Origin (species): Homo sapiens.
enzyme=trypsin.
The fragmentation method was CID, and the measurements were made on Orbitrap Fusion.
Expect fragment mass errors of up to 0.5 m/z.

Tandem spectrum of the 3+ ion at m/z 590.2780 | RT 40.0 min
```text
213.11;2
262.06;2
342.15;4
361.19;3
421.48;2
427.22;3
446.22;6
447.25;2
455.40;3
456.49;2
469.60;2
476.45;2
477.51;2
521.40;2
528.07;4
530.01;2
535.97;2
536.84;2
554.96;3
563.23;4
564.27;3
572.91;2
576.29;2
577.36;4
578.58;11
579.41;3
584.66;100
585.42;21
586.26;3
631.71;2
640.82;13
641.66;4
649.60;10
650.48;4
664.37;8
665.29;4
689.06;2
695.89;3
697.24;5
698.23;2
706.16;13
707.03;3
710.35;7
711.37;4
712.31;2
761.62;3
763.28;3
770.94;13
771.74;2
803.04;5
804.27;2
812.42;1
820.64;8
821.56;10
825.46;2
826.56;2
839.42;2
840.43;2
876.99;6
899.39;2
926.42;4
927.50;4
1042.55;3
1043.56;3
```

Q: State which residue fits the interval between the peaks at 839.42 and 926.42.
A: Gap: 87.00 | Match: serine (S) | Residue mass: 87.03

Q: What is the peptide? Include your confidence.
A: QTELQDKSEFSDVDK
Confidence in the match: 0.99
Next best: none close

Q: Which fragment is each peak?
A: {"y(2)+": 262.06, "b(3)-NH3+": 342.15, "y(3)+": 361.19, "y(5)+": 563.23, "prec-H2O+++": 584.66, "y(11)++": 649.60, "y(12)++": 706.16, "y(6)+": 710.35, "y(6)+ iso1": 711.37, "y(7)+": 839.42, "y(8)+": 926.42}